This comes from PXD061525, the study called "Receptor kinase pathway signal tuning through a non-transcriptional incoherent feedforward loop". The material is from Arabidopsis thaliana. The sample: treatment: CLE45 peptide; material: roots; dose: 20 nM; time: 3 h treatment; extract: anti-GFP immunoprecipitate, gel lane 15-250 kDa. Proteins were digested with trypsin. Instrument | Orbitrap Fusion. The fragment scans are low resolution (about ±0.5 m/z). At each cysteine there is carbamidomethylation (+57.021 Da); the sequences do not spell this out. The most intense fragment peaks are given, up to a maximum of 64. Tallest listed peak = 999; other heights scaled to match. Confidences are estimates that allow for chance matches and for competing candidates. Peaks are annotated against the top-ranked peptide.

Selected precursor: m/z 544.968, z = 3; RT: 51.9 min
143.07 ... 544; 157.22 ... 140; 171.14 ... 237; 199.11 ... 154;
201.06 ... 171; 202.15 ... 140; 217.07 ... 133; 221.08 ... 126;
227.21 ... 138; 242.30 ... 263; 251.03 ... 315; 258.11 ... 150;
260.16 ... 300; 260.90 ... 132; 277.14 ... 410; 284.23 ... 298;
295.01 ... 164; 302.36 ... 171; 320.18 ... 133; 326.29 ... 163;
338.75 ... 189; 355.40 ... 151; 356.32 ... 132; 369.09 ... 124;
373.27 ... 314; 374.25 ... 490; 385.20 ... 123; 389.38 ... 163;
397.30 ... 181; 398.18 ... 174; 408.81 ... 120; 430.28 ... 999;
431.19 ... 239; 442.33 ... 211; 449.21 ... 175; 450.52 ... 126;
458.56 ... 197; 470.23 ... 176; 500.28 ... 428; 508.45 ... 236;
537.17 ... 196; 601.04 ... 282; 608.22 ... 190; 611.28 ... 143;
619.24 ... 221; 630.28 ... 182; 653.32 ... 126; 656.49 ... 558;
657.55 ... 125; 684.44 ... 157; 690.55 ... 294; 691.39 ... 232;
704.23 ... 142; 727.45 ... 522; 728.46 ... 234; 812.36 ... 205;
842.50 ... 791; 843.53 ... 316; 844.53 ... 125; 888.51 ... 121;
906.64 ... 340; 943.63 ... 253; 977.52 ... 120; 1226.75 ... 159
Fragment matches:
y2 +IK	260.16
y3 +L	373.27
y4 +G	430.28
y6 +LI	656.49
y7 +A	727.45
y8 +D	842.50
y9 +T	943.63
b2 +GI	171.14
b6	619.24
b10	977.52
a2	143.07
y4 13C	431.19
y6 13C	657.55
y7 13C	728.46
y8 13C	843.53
Hits:
* GIAM[Oxidation]TEATDALIGLIK (prob. 0.99)
Chemical formula: C71H125N17O24S
Calculated mass: 1631.8804 Da
Explained intensity: 38%
Backbone bonds with an ion: 9 of 15
Protein: 4-hydroxy-3-methylbut-2-en-1-yl diphosphate synthase (ferredoxin), chloroplastic (ISPG, F4K0E8)
Protein positions: 713-728
Organism: Arabidopsis thaliana
Residues the ladder does not order: G1-I2, A3-E6, I15-K16